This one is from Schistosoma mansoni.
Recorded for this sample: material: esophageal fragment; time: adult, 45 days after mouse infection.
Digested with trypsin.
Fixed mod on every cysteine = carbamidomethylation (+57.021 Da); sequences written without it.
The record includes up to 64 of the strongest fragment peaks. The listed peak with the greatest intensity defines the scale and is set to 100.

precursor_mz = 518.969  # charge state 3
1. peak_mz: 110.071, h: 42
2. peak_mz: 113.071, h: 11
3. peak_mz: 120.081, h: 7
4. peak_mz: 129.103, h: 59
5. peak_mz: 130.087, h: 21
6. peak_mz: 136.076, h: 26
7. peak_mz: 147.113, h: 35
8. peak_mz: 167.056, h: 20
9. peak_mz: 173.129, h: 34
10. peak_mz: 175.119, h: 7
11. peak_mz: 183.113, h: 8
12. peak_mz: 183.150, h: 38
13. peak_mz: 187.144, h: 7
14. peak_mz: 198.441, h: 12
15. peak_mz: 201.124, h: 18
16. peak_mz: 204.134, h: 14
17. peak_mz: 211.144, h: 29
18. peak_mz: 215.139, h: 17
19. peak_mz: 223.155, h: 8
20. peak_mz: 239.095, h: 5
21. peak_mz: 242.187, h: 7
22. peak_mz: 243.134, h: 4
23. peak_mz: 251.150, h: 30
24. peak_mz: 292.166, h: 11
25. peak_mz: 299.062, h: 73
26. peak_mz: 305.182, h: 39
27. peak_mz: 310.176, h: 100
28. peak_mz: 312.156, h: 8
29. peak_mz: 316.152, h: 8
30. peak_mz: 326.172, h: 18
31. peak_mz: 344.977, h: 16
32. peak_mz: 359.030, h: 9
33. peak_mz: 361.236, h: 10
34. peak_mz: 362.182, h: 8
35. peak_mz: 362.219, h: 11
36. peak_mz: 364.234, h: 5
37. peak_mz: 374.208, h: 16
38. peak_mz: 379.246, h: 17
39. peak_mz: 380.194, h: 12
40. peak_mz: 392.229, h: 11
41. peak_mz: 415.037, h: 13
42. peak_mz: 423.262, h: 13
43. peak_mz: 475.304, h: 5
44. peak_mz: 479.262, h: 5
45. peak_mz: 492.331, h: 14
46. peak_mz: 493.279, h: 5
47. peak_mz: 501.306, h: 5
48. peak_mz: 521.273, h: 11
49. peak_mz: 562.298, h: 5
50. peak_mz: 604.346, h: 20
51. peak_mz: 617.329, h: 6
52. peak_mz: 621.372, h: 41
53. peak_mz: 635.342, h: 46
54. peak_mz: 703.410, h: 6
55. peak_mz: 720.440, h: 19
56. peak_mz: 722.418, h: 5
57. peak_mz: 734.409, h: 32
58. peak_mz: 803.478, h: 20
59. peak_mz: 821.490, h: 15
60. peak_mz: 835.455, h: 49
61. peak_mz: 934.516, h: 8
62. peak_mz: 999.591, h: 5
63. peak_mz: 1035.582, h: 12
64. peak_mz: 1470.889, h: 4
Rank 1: KLHLEVTVDPIYK
Confidence in the match: 99%
Molecular formula: C73H119N17O20
Theoretical neutral mass: 1553.8817 Da
Matched intensity: 76%
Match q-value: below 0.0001
Organism: Schistosoma mansoni
Order not fixed by the main ion series: K1-L2
Labelled peaks: 110.071 immonium H, 129.103 y1-18, 130.087 y1-17, 136.076 immonium Y, 147.113 y1, 173.129 internal VT-28, 183.113 internal VT-18, 183.150 internal PI-28, 201.124 internal VT, 211.144 internal PI, 215.139 internal LE-28, 223.155 internal LH-28, 242.187 b2, 243.134 internal LE, 251.150 internal LH, 292.166 y2-18, 310.176 y2, 312.156 internal VDP, 316.152 internal TVD, 326.172 internal DPI, 361.236 b3-18, 362.182 internal HLE-18, 362.219 b3-17, 364.234 internal LHL, 374.208 internal PIY, 379.246 b3, 380.194 internal HLE, 423.262 y3, 475.304 b4-17, 479.262 internal HLEV, 492.331 b4, 493.279 internal LHLE, 604.346 b5-17, 617.329 y5-18, 621.372 b5, 635.342 y5, 703.410 b6-17, 720.440 b6, 734.409 y6, 803.478 b7-18, 821.490 b7, 835.455 y7, 1035.582 b9